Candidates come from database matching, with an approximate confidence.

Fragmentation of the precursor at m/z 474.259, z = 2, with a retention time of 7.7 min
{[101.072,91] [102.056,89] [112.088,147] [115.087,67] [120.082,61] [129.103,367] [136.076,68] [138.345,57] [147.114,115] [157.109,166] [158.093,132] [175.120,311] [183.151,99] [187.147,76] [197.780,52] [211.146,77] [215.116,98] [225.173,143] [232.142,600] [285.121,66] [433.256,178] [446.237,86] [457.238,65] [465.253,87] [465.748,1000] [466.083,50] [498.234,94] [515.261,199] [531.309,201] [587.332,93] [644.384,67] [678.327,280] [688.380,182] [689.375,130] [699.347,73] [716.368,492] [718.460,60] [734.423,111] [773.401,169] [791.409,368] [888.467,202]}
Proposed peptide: RIYPGEGR
Estimated probability: 0.99
Modified residues: none; Elemental formula: C41H66N14O12; Theoretical neutral mass: 946.4985 Da; Backbone bonds with an ion: 6 of 7; Stretches of unproven order: P4-G5
Peaks accounted for: 175.120 [y1+ +R], 232.142 [y2+ +G], 515.261 [y5+ +PGE], 678.327 [y6+ +Y], 791.409 [y7+ +I], 433.256 [b3+ +RIY], 587.332 [b5+ +PG], 716.368 [b6+ +E], 773.401 [b7+ +G], 157.109 [y1-H2O+], 158.093 [y1-NH3+], 215.116 [y2-NH3+], 498.234 [y5-NH3+], 699.347 [b6-NH3+], 688.380 [a6+], 465.253 [precursor-H2O++], 465.748 [precursor-NH3++], 102.056 [immonium E], 112.088 [immonium R-NH3], 136.076 [immonium Y]

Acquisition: Mid-exponential cells pelleted, sonicated, reduced (DTT), urea-denatured, acrylamide-alkylated, protein aggregation capture on magnetic beads, on-bead trypsin digestion, C8 cleanup; label-free nLC-MS/MS on Orbitrap Exploris 480. Sample details: material: cells; genotype: wild type; treatment: electron donor: ethanol; dose: 20 mM; medium: sulfate basal medium with cobalt and vitamin B12; time: mid-exponential phase. Protease for the digest: trypsin. Note that the data were acquired on Orbitrap Exploris 480 with HCD fragmentation.